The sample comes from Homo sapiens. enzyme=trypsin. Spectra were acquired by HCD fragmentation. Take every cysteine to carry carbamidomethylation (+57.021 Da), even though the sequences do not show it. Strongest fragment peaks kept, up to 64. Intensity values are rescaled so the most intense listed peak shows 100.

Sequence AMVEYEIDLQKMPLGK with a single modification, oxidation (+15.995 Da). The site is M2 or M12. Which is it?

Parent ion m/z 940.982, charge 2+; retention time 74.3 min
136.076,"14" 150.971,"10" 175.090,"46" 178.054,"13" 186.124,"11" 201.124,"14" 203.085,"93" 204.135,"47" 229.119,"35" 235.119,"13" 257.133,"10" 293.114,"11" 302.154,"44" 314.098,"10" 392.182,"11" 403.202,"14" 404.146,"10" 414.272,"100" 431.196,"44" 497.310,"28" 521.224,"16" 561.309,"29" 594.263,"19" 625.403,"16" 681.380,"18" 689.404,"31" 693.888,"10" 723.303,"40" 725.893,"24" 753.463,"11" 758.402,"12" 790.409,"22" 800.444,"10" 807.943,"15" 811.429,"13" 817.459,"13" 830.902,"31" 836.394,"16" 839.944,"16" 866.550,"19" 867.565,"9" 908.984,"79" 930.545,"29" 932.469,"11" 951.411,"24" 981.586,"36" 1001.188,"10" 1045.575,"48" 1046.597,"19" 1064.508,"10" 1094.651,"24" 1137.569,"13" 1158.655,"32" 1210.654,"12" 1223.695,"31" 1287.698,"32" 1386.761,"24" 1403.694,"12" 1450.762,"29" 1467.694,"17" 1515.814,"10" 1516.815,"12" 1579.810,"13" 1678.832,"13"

The site turns out to be M12: AMVEYEIDLQKM(+15.99)PLGK. A fit to b2 at 203.085, b4 at 431.196 and y9 at 1045.575 is obtained with M12 and not with M2.

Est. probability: 99%
Assigned peaks: 136.076 imm. Y | 175.090 a2 | 186.124 y2-H2O | 201.124 VE-CO internal | 203.085 b2 | 204.135 y2 | 229.119 VE internal | 293.114 EY internal | 302.154 b3 | 392.182 VEY internal | 403.202 a4 | 414.272 y4 | 431.196 b4 | 497.310 y5-CH4SO | 521.224 VEYE internal | 561.309 y5 | 594.263 b5 | 625.403 y6-CH4SO | 689.404 y6 | 693.888 y12-CH4SO²⁺ | 723.303 b6 | 725.893 y12²⁺ | 753.463 y7-CH4SO | 790.409 y13²⁺ | 800.444 y7-NH3 | 807.943 y14-CH4SO²⁺ | 817.459 y7 | 830.902 b14-NH3²⁺ | 836.394 b7 | 839.944 y14²⁺ | 866.550 y8-CH4SO | 908.984 precursor-CH4SO²⁺ | 930.545 y8 | 932.469 precursor-NH3²⁺ | 951.411 b8 | 1045.575 y9 | 1064.508 b9 | 1158.655 y10 | 1287.698 y11 | 1386.761 y12-CH4SO | 1403.694 b12-CH4SO | 1450.762 y12 | 1467.694 b12 | 1515.814 y13-CH4SO | 1516.815 y13-CH4SO 13C | 1579.810 y13